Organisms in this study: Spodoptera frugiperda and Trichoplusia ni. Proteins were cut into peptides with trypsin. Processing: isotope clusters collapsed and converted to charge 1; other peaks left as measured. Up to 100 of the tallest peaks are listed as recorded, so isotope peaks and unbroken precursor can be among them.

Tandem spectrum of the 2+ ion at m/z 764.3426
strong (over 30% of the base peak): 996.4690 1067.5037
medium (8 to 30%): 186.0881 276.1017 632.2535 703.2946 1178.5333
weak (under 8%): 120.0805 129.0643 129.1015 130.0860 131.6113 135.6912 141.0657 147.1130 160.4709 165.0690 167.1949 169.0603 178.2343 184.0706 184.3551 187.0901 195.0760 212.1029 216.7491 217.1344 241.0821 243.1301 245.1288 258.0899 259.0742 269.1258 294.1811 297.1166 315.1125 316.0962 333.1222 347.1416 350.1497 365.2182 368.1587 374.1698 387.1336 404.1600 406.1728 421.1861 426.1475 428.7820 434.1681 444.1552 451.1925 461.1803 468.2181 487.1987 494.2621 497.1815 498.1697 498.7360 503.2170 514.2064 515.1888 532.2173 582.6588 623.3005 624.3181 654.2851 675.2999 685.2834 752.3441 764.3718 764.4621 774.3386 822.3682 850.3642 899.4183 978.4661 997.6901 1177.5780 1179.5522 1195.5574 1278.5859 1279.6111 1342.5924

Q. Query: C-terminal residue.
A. Residue: lysine (K).

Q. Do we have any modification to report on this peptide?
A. Yes, oxidation on M3.

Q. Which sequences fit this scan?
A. GQM[+15.9949]QAPFEEEAFK - 99%

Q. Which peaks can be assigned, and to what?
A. 120.0805 (Imm-F), 129.1015 (y1-H2O), 130.0860 (y1-NH3), 147.1130 (y1), 169.0603 (b2-NH3), 186.0881 (b2), 187.0901 (b2 iso1), 217.1344 (int(PF-CO)), 245.1288 (int(PF)), 269.1258 (b3-CH4SO), 276.1017 (int(QM[+15.9949])), 294.1811 (y2), 315.1125 (b3-H2O), 316.0962 (b3-NH3), 333.1222 (b3), 365.2182 (y3), 368.1587 (y6-NH3++), 374.1698 (int(PFE)), 404.1600 (int(QM[+15.9949]Q)), 444.1552 (b4-NH3), 461.1803 (b4), 468.2181 (b5-CH4SO), 494.2621 (y4), 498.7360 (y8++), 503.2170 (int(PFEE)), 514.2064 (b5-H2O), 515.1888 (b5-NH3), 532.2173 (b5), 623.3005 (y5), 632.2535 (int(PFEEE)), 703.2946 (int(PFEEEA)), 752.3441 (y6), 899.4183 (y7), 978.4661 (y8-H2O), 996.4690 (y8), 1067.5037 (y9), 1178.5333 (y10-NH3), 1195.5574 (y10), 1342.5924 (y11)

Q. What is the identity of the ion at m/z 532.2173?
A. m/z 532.2173 is due to b5, that is, the first 5 residues (GQMQA), charge 1+.

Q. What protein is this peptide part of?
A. Peptidyl-prolyl cis-trans isomerase (LOC118278058, A0A2H1V2T2, Spodoptera frugiperda), residues 122 to 134; the same sequence is also encoded elsewhere (other genes: 1).